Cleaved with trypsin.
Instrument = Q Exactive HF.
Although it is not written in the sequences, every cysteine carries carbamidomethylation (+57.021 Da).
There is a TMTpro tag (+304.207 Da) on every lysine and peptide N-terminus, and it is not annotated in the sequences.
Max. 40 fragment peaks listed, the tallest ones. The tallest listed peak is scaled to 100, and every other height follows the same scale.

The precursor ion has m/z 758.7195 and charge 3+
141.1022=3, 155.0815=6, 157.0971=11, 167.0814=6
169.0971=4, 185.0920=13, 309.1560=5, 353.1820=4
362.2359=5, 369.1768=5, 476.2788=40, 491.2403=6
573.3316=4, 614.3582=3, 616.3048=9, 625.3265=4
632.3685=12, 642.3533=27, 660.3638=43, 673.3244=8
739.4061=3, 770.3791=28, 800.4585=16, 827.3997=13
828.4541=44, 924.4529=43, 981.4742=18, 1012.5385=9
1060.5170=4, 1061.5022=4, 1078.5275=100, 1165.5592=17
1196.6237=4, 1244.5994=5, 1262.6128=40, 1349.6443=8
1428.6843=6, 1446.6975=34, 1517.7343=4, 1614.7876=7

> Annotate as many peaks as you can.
[(616.3048, "y6"), (673.3244, "y7 +G"), (770.3791, "y8 +P"), (827.3997, "y9 +G"), (924.4529, "y10 +P"), (981.4742, "y11 +G"), (491.2403, "y11++"), (1078.5275, "y12 +P"), (1165.5592, "y13 +S"), (1262.6128, "y14 +P"), (1349.6443, "y15 +S"), (1446.6975, "y16 +P"), (1517.7343, "y17 +A"), (1614.7876, "y18 +P"), (362.2359, "b1 +G"), (476.2788, "b2 +N"), (573.3316, "b3 +P"), (660.3638, "b4 +S"), (828.4541, "b6 +PA"), (1012.5385, "b8 +PS"), (1196.6237, "b10 +PS"), (1060.5170, "y12-H2O"), (1061.5022, "y12-NH3"), (1244.5994, "y14-H2O"), (1428.6843, "y16-H2O"), (642.3533, "b4-H2O"), (739.4061, "b5-H2O"), (632.3685, "a4"), (800.4585, "a6"), (141.1022, "int. PA-CO"), (155.0815, "int. PG"), (157.0971, "int. PS-CO"), (167.0814, "int. PS-H2O"), (169.0971, "int. PA"), (185.0920, "int. PS"), (309.1560, "int. PGPG"), (353.1820, "int. PSPA"), (369.1768, "int. PSPS")]

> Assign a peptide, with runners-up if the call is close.
#1 GNPSPAPSPSPGPGPGPGASER (firm)